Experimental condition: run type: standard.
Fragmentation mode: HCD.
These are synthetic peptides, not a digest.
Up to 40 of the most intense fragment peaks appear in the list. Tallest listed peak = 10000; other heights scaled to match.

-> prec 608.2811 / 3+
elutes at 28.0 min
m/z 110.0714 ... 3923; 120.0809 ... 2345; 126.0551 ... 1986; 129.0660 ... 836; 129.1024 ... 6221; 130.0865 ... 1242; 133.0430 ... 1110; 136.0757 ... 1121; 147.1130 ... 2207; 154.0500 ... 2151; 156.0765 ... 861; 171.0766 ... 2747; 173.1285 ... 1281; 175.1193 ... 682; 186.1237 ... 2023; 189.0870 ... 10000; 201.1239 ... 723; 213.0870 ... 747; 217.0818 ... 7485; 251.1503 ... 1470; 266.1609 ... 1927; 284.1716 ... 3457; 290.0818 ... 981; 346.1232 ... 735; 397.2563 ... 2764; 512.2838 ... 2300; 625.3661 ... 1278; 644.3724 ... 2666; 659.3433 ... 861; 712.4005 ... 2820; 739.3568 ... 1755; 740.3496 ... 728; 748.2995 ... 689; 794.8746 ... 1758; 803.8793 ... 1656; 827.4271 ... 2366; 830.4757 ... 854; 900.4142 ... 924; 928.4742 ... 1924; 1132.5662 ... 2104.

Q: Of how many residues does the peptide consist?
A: A total of 16 residues.

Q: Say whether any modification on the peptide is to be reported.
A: Affirmative: carbamidomethylation on C4.

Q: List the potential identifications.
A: SEEC(cam)GKGFTDSLDLHK
Confidence: very strong

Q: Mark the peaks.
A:
y1 147.1130
y2 284.1716
y3 397.2563
y4 512.2838
y5 625.3661
y6 712.4005
y7 827.4271
y8 928.4742
y10 1132.5662
y12(2+) 659.3433
y13(2+) 739.3568
y14(2+) 803.8793
b2 217.0818
b3 346.1232
b7 748.2995
y1-H2O 129.1024
y1-NH3 130.0865
y2-H2O 266.1609
y14-H2O(2+) 794.8746
a2 189.0870
int. SL-CO 173.1285
int. GK 186.1237
int. SL 201.1239
int. LH 251.1503
int. EC(cam) 290.0818
H immonium 110.0714
F immonium 120.0809
C(cam) immonium 133.0430